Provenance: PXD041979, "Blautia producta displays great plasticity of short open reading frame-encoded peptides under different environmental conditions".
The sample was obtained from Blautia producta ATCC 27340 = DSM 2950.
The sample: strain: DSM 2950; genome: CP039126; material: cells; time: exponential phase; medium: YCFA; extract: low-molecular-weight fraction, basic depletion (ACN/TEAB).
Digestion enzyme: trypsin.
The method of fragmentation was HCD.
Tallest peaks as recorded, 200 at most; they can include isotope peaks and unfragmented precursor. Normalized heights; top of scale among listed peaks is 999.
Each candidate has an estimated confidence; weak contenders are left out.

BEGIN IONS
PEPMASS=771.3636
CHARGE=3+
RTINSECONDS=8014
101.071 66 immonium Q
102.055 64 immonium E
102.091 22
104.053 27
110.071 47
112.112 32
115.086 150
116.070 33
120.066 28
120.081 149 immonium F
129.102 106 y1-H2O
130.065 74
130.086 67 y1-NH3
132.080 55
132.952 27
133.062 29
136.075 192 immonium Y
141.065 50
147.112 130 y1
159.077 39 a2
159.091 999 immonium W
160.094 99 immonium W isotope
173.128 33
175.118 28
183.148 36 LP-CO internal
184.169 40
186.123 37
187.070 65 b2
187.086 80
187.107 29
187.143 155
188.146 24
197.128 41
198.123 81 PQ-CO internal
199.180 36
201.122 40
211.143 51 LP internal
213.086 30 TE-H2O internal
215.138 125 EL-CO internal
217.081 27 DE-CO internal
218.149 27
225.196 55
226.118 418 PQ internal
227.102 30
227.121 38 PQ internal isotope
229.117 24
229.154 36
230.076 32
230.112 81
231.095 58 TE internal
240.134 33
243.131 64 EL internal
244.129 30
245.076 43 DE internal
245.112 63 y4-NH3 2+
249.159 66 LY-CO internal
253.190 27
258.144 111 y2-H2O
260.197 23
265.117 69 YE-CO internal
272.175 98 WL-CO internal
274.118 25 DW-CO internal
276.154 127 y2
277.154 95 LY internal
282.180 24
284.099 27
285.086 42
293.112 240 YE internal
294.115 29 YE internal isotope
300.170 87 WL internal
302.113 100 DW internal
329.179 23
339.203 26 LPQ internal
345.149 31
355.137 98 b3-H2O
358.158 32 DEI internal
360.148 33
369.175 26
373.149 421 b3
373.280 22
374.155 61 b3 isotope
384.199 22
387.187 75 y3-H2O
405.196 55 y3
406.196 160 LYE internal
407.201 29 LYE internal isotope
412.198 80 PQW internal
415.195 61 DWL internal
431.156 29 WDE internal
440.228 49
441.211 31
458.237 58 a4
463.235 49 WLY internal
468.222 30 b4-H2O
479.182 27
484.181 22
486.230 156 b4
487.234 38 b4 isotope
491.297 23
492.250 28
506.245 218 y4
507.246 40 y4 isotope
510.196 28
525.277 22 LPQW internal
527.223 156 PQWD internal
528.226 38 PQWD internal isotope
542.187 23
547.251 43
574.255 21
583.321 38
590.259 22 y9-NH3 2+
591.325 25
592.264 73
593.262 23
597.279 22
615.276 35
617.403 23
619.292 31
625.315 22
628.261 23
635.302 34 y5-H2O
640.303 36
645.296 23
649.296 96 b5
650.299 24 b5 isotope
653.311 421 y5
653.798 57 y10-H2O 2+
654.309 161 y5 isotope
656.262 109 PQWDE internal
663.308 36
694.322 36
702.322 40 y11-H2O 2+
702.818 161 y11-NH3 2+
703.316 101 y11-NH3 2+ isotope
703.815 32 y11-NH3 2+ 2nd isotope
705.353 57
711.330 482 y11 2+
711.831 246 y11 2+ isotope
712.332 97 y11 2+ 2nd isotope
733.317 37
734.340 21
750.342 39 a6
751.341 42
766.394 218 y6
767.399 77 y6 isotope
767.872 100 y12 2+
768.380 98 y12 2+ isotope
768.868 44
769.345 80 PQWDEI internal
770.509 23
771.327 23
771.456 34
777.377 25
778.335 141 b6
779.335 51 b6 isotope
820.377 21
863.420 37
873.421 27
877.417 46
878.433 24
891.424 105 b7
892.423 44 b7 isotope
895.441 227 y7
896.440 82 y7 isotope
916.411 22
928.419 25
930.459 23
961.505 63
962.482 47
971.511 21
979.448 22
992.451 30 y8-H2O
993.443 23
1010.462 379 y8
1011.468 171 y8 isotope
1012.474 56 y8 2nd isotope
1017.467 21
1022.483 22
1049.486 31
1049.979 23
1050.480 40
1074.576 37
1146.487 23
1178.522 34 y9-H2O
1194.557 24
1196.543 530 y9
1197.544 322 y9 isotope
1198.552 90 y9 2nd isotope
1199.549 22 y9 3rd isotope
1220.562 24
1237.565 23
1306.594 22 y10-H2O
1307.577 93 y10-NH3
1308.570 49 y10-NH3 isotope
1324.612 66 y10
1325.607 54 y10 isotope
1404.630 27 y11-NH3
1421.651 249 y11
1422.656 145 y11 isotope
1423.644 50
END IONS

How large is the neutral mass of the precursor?
2311.069 Da, the result of (m/z minus 1.00728) times 3.

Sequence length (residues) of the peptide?
18 residues long.

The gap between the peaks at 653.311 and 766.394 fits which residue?
gap=113.083; residue=leucine or isoleucine (L/I); residue mass=113.084

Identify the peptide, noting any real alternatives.
  ADWLYELPQWDEIFTEEK 0.99

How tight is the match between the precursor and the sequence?
Theoretical m/z = 771.3634, thus error = +0.2 ppm.

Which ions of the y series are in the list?
y1, y2, y3, y4, y5, y6, y7, y8, y9, y10, y11 and y12.